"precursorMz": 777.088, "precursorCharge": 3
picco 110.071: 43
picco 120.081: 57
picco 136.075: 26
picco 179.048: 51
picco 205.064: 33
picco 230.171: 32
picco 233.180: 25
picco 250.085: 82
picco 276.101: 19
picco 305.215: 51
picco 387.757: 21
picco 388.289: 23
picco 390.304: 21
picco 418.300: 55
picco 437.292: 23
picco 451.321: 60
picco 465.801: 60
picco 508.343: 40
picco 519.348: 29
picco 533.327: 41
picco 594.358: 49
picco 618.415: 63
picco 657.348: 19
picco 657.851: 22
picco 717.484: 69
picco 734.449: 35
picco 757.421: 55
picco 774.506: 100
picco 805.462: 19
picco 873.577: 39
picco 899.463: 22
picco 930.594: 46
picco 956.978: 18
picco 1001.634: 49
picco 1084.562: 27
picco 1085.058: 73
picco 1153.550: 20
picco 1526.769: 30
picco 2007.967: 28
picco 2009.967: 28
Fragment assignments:
  305.215 tag ion
  390.304 a1
  418.300 b1
  451.321 y1
  508.343 y2
  533.327 b2
  657.348 y9^2+
  657.851 y9^2+ isotope
Candidate peptides:
* (tmtpro)-IDVTAPDVSIEEPEGK(tmtpro), carrying a sodium ion in place of a proton (+21.982 Da) at an undetermined site 40%

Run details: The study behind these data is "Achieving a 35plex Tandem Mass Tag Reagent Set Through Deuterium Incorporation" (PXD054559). The biological material was derived from Homo sapiens. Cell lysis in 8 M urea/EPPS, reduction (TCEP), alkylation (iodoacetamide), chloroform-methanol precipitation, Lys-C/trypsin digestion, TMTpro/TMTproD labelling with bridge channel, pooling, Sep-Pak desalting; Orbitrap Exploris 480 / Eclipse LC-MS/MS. Experimental condition: material: cells. Enzyme used for proteolysis: trypsin. Fragmentation mode: HCD.